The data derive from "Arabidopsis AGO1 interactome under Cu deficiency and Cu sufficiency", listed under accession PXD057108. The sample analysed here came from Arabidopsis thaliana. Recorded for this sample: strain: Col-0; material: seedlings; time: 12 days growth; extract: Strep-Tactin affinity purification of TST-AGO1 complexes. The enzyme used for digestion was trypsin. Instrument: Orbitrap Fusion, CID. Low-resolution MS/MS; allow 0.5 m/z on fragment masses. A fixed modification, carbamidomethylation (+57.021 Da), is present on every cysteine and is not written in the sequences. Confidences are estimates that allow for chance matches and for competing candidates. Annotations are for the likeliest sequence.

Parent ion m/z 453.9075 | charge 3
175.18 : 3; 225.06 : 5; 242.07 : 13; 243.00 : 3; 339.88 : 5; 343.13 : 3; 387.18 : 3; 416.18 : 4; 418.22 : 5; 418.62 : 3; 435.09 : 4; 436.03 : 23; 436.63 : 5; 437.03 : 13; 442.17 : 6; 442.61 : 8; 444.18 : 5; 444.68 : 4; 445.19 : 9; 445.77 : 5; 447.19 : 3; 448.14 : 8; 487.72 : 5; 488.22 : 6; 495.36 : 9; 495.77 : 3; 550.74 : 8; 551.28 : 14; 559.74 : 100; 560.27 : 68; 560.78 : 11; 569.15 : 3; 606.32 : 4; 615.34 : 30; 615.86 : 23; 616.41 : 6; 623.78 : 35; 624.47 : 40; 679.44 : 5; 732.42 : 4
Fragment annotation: y1 175.18; b2 242.07; parent-H2O(3+) 448.14; y4 488.22; y8(2+) 495.36; y9-NH3(2+) or y9-H2O(2+) 551.28; y9(2+) 559.74; y10(2+) 623.78
Candidate: IQECIIDKNAR [0.99]
Modifications: only the fixed ones
Elemental formula: C56H98N18O19S
Calculated mass: 1358.6976 Da
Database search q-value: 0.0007
Observed mass: 1358.701 Da
Residues whose order the peaks leave open: C4-D7, K8-A10